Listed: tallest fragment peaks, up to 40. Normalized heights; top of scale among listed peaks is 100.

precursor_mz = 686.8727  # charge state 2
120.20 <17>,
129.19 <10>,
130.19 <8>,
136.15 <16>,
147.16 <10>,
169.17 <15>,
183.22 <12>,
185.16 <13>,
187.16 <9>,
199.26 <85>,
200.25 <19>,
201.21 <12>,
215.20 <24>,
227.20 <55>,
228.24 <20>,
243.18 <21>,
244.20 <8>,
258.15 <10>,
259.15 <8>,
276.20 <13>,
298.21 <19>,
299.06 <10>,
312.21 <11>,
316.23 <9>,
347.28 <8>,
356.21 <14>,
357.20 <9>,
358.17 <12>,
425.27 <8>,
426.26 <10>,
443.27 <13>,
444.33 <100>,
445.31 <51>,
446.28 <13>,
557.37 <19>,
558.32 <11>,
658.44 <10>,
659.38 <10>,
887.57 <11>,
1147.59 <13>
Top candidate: ILEMDLTLPAEK
Reliability: 99%
Next best: -
Modifications: none
Elemental formula: C61H105N13O20S
Monoisotopic mass: 1371.7320 Da
From protein: Reticulon-like protein (102656074, A0A7M7LMQ9)
Position in protein: 326-337
Organism: Apis mellifera
Peak identities:
147.16,y1
276.20,y2
347.28,y3
444.33,y4
557.37,y5
658.44,y6
227.20,b2
356.21,b3
129.19,y1-H2O
258.15,y2-H2O
426.26,y4-H2O
199.26,a2

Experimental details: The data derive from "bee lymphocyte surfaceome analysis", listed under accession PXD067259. Organism of origin: Apis mellifera. Sample conditions: material: hemocytes; extract: cell-surface tryptic shaving peptides. The proteins were cleaved with trypsin. The mass spectrometer used was Orbitrap Exploris 240, with HCD as the fragmentation method. Low-resolution MS/MS; allow 0.5 m/z on fragment masses.